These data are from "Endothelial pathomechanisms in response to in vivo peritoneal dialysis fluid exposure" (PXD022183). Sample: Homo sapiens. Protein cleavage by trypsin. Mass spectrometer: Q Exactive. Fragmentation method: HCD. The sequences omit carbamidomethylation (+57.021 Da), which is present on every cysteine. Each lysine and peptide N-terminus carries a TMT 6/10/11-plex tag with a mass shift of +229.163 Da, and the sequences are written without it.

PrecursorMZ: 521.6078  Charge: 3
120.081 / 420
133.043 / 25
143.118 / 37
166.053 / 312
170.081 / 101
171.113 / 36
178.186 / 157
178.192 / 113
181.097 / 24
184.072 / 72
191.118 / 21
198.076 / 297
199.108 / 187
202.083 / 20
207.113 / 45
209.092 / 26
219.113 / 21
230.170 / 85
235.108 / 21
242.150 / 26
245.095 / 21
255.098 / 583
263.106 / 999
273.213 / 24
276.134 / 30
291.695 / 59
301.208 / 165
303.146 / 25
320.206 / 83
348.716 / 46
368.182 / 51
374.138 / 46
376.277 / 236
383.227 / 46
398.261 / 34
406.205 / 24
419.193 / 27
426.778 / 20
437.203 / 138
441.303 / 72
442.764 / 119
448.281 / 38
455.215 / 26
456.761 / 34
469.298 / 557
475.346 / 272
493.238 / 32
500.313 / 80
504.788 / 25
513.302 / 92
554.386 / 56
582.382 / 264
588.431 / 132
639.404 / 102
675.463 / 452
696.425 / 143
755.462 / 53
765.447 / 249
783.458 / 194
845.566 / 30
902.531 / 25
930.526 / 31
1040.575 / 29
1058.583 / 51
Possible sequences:
* APALGGSFAGLEPM[Oxidation] 95%
Theoretical neutral mass: 1561.8013 Da; Precursor error: +0.2 ppm; Share of listed intensity explained: 57%; Backbone bonds with an ion: 11 of 13; Order not shown by the fragments: A9-G10, L11-E12
Ion assignments: 166.053 -> y1, 263.106 -> y2, 301.208 -> b1, 398.261 -> b2, 469.298 -> b3, 582.382 -> b4, 639.404 -> b5, 696.425 -> b6, 783.458 -> b7, 930.526 -> b8, 1058.583 -> b10, 199.108 -> y2-CH4SO, 245.095 -> y2-H2O, 374.138 -> y3-H2O, 765.447 -> b7-H2O, 1040.575 -> b10-H2O, 273.213 -> a1, 441.303 -> a3, 554.386 -> a4, 755.462 -> a7, 902.531 -> a8, 143.118 -> internal LG-CO, 171.113 -> internal LG, 184.072 -> internal GGS-H2O, 191.118 -> internal FA-CO, 202.083 -> internal GGS, 207.113 -> internal SF-CO, 219.113 -> internal FA, 235.108 -> internal SF, 242.150 -> internal ALG, 276.134 -> internal FAG, 120.081 -> Imm-F, 230.170 -> whole tag